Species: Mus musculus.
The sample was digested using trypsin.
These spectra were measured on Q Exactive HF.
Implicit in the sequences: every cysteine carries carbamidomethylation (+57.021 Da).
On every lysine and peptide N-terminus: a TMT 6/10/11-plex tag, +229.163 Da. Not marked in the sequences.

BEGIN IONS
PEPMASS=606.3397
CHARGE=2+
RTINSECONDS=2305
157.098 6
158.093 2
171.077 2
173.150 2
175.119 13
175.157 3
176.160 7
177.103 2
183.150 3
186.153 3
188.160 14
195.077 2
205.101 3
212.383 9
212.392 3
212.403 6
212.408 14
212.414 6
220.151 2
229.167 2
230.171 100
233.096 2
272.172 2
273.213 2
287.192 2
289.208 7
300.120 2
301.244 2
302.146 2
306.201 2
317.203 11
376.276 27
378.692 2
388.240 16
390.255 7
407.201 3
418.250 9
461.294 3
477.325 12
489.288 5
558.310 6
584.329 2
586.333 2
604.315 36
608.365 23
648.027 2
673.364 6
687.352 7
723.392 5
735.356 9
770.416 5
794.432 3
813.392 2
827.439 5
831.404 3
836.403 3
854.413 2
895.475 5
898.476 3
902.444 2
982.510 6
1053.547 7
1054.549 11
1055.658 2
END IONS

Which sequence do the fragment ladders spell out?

For the precursor at m/z 606.3397 in charge state 2+, the neutral mass is 1210.665 Da.

Stepping through the y ions from the C-terminus, beginning from water plus a proton (19.018):
y1 376.276: +357.258 = K(+229.16)
y2 477.325: +101.049 = T
y3 608.365: +131.040 = M
y4 723.392: +115.027 = D
y5 794.432: +71.040 = A
y6 895.475: +101.043 = T
What is left from the last y ion to MH+: 316.20 = S with the terminal +229.16

b ladder, read from the N-terminal end, beginning with a proton (1.007):
b1 317.203: +316.196 = S with the terminal +229.16
b2 418.250: +101.047 = T
b3 489.288: +71.038 = A
b4 604.315: +115.027 = D
b5 735.356: +131.041 = M
b6 836.403: +101.047 = T
MH+ minus water minus the last b ion: 357.26 = K(+229.16)

Peptide matched to the spectrum: STADMTK, computed mass 1210.663 Da.

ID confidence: near certain, 99%
Fragment annotation: 230.17 whole tag, 289.21 a1, 317.20 b1, 376.28 y1, 390.26 a2, 418.25 b2, 461.29 a3, 477.33 y2, 489.29 b3, 604.32 b4, 608.37 y3, 723.39 y4, 735.36 b5, 794.43 y5, 836.40 b6, 895.48 y6